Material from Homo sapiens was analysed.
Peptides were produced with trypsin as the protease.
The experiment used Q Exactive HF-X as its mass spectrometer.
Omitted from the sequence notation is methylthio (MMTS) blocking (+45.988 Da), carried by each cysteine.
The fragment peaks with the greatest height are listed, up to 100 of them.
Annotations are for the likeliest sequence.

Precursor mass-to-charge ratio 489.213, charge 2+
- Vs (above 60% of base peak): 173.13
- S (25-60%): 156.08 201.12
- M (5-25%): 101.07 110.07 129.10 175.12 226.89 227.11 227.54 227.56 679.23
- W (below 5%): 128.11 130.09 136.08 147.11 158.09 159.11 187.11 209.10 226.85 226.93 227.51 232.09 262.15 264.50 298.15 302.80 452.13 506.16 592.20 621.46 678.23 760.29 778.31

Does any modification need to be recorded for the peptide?
No modifications to list.

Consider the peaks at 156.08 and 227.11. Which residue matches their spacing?
The observed gap, 71.03, agrees with the residue mass of alanine (A), 71.04.

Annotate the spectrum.
* 156.08 = y1 +H
* 227.11 = y2 +A
* 298.15 = y3 +A
* 678.23 = y7
* 201.12 = b2 +TV
* 209.10 = y2-H2O
* 173.13 = a2
* 159.11 = int VS-CO
* 187.11 = int VS
* 232.09 = int SGS
* 110.07 = imm. H

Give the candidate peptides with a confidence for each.
TVVSGSCAAH
Confidence in the match: 98%
Close rivals: n/a

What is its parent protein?
Protein RCC2 (RCC2, Q9P258), residues 152 to 161.